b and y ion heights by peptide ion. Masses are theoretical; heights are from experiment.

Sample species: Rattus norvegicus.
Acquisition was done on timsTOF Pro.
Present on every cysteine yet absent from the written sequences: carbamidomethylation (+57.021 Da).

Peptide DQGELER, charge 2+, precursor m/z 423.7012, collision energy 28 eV
244.093/5% <b2>;
301.114/6% <b3>;
304.162/7% <y2>;
417.246/14% <y3>;
430.157/9% <b4>;
546.288/15% <y4>;
603.310/100% <y5>;
731.368/4% <y6>

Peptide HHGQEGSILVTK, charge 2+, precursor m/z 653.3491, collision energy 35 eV
275.125/100% <b2>;
332.147/33% <b3>;
347.229/33% <y3>;
460.205/31% <b4>;
460.313/33% <y4>;
589.248/31% <b5>;
646.269/63% <b6>;
660.429/29% <y6>;
717.451/26% <y7>;
733.301/49% <b7>;
846.385/30% <b8>;
959.469/36% <b9>;
974.552/32% <y9>;
1031.573/11% <y10>;
1058.538/29% <b10>;
1159.585/27% <b11>;
1168.632/34% <y11>

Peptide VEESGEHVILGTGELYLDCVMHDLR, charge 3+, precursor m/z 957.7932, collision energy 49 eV
229.118/37% <b2>;
288.203/26% <y2>;
358.161/28% <b3>;
403.230/28% <y3>;
445.193/27% <b4>;
465.718/40% <y7^2>;
490.738/52% <b9^2>;
502.214/37% <b5>;
523.231/52% <y8^2>;
540.289/28% <y4>;
575.791/5% <b11^2>;
579.773/100% <y9^2>;
626.314/60% <b12^2>;
631.257/40% <b6>;
654.825/19% <b13^2>;
661.305/54% <y10^2>;
671.329/88% <y5>;
717.847/36% <y11^2>;
719.346/67% <b14^2>;
768.316/77% <b7>;
770.398/84% <y6>;
775.888/56% <b15^2>;
782.368/41% <y12^2>;
810.879/20% <y13^2>;
857.420/30% <b16^2>;
861.403/36% <y14^2>;
867.384/84% <b8>;
889.914/69% <y15^2>;
930.428/52% <y7>;
980.468/39% <b9>;
1002.998/27% <y17^2>;
1045.455/83% <y8>;
1052.532/31% <y18^2>;
1093.552/51% <b10>;
1121.061/61% <y19^2>;
1150.574/19% <b11>;
1158.539/64% <y9>;
1214.093/21% <y21^2>;
1251.622/4% <b12>;
1257.609/29% <y22^2>;
1292.588/46% <b23^2>;
1308.643/12% <b13>;
1321.603/10% <y10>;
1322.131/31% <y23^2>;
1349.130/5% <b24^2>;
1434.687/4% <y11>;
1437.686/19% <b14>;
1550.770/20% <b15>

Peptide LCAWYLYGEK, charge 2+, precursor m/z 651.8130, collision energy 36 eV
333.177/89% <y3>;
345.159/46% <b3>;
496.240/92% <y4>;
531.238/52% <b4>;
609.324/100% <y5>;
694.302/29% <b5>;
772.388/96% <y6>;
958.467/79% <y7>;
1029.504/67% <y8>;
1189.535/19% <y9>

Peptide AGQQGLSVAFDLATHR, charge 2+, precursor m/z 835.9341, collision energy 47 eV
257.124/94% <b3>;
312.178/66% <y2>;
385.183/67% <b4>;
413.226/66% <y3>;
442.204/57% <b5>;
484.263/49% <y4>;
555.289/100% <b6>;
597.347/68% <y5>;
642.321/43% <b7>;
712.374/43% <y6>;
741.389/65% <b8>;
812.426/84% <b9>;
859.442/53% <y7>;
930.479/83% <y8>;
959.495/34% <b10>;
1029.548/34% <y9>;
1116.580/50% <y10>;
1229.664/58% <y11>;
1286.685/56% <y12>;
1414.744/45% <y13>

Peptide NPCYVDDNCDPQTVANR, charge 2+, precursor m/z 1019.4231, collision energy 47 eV
289.162/100% <y2>;
360.199/82% <y3>;
372.134/85% <b3>;
459.267/77% <y4>;
535.197/44% <b4>;
560.315/20% <y5>;
634.265/56% <b5>;
749.292/33% <b6>;
785.426/85% <y7>;
864.319/41% <b7>;
900.453/57% <y8>;
978.362/43% <b8>;
1174.527/37% <y10>;
1253.420/52% <b10>;
1289.554/54% <y11>;
1404.581/41% <y12>;
1666.713/36% <y14>

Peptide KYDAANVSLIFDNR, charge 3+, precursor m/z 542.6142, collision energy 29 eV
332.158/24% <b6^2>;
381.693/24% <b7^2>;
425.209/29% <b8^2>;
538.293/66% <b10^2>;
551.257/100% <y4>;
663.310/24% <b6>;
664.341/72% <y5>;
762.378/43% <b7>;
777.425/38% <y6>;
849.410/17% <b8>;
864.457/23% <y7>;
962.494/21% <b9>

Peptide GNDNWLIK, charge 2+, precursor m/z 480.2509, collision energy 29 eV
260.197/69% <y2>;
287.099/57% <b3>;
373.281/41% <y3>;
559.360/67% <y4>;
587.221/39% <b5>;
673.403/66% <y5>;
700.305/57% <b6>;
788.430/100% <y6>;
813.389/48% <b7>

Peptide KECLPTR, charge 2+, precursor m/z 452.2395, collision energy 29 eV
258.145/6% <b2>;
276.167/7% <y2>;
373.219/23% <y3>;
418.175/5% <b3>;
486.303/19% <y4>;
531.260/8% <b4>;
628.312/4% <b5>;
646.334/68% <y5>;
729.360/10% <b6>;
775.377/100% <y6>

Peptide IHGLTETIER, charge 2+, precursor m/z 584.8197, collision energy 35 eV
251.150/45% <b2>;
304.162/95% <y2>;
308.172/41% <b3>;
748.384/100% <y6>;
861.468/37% <y7>;
918.489/93% <y8>

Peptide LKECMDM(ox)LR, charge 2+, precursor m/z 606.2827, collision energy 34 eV
242.186/64% <b2>;
371.229/83% <b3>;
435.238/48% <y3>;
531.260/36% <b4>;
550.265/43% <y4>;
662.300/100% <b5>;
681.306/7% <y5>;
777.327/24% <b6>;
841.336/56% <y6>;
970.379/100% <y7>;
1098.474/71% <y8>

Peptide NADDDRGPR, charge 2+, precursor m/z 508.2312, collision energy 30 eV
329.193/67% <y3>;
485.294/100% <y4>;
531.168/79% <b5>;
600.321/41% <y5>;
715.348/32% <y6>;
841.344/50% <b8>;
901.412/50% <y8>